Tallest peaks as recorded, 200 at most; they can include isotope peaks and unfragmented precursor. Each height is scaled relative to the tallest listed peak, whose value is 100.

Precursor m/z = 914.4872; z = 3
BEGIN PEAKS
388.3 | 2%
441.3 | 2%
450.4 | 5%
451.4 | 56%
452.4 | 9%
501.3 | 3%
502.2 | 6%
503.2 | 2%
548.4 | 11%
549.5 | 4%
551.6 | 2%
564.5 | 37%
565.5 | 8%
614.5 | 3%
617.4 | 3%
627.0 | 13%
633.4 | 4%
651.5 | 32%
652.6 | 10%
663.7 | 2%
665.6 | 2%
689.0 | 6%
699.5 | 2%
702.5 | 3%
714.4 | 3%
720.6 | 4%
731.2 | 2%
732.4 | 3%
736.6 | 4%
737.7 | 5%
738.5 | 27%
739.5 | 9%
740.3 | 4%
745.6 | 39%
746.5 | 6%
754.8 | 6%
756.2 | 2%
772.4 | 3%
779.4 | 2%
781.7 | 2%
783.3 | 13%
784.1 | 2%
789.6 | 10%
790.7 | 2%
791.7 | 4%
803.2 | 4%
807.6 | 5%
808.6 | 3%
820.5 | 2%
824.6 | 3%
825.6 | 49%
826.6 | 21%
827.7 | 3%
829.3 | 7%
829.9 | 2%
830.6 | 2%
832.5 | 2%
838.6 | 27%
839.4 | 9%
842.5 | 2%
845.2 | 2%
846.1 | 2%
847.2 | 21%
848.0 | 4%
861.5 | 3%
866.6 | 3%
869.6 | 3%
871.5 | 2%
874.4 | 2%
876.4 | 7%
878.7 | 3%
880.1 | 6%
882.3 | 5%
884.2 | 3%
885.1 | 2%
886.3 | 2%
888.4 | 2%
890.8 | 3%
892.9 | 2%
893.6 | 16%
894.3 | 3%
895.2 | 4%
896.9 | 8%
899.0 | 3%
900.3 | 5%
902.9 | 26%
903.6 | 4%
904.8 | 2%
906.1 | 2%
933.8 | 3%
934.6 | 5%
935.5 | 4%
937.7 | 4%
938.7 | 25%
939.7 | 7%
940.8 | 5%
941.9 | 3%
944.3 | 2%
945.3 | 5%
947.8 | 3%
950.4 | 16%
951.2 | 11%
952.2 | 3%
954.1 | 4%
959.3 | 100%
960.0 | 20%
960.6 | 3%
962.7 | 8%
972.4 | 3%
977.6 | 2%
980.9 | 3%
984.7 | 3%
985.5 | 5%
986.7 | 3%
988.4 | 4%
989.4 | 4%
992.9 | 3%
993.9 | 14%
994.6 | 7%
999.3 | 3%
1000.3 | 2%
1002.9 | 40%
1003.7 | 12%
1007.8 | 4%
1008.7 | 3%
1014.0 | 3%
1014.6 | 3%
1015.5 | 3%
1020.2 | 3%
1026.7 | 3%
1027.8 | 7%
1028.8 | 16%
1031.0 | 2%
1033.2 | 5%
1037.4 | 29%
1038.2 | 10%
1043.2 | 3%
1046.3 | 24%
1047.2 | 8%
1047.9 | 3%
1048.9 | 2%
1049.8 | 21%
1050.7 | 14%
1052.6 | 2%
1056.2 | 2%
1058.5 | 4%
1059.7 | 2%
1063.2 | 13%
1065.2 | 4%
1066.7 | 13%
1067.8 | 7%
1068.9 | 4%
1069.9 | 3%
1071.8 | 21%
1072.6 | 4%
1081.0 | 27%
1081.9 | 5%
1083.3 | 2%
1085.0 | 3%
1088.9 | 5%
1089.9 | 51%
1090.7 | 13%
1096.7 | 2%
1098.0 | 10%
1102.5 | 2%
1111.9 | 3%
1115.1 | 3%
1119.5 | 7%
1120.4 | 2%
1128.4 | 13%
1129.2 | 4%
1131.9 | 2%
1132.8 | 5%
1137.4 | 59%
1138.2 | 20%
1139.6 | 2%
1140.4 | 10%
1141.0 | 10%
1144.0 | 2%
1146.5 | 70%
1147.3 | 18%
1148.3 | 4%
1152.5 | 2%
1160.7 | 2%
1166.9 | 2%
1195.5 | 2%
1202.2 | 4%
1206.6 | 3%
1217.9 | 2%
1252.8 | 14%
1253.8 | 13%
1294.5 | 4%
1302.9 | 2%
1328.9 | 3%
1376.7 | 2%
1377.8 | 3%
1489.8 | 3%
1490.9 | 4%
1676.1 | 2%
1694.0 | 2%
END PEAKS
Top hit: K(+304.21)DPTGMDPDDIWQLSSSLK(+304.21) (high, 95%)
Chemical formula: C108[13C]14H195N25[15N]4O39S | Theoretical neutral mass: 2740.4239 Da | Intensity explained: 52% | Species: Homo sapiens | Observed mass: 2740.440 Da
Annotation:
- 451.4: y1
- 452.4: y1 isotope
- 548.4: b2
- 549.5: b2 isotope
- 564.5: y2
- 565.5: y2 isotope
- 627.0: y8++
- 651.5: y3
- 652.6: y3 isotope
- 738.5: y4
- 739.5: y4 isotope
- 745.6: b11++
- 789.6: y11-H2O++
- 825.6: y5
- 826.6: y5 isotope
- 838.6: b12++
- 847.2: y12++
- 893.6: b13-H2O++
- 902.9: b13++
- 934.6: b6
- 935.5: b6 isotope
- 938.7: y6
- 939.7: y6 isotope
- 959.3: b14++
- 1002.9: b15++
- 1046.3: b16++
- 1066.7: y7
- 1067.8: y7 isotope
- 1089.9: b17++
- 1098.0: y17++
- 1137.4: b18-H2O++
- 1146.5: b18++
- 1252.8: y8
- 1253.8: y8 isotope
- 1376.7: b10
- 1489.8: b11
- 1490.9: b11 isotope

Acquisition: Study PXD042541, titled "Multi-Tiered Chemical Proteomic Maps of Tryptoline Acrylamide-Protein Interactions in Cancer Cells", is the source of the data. The sample was taken from Homo sapiens. The sample: strain: Ramos; material: cells. The digestion used trypsin. Method used for fragmentation: CID. Fragment m/z values are accurate only to about 0.5.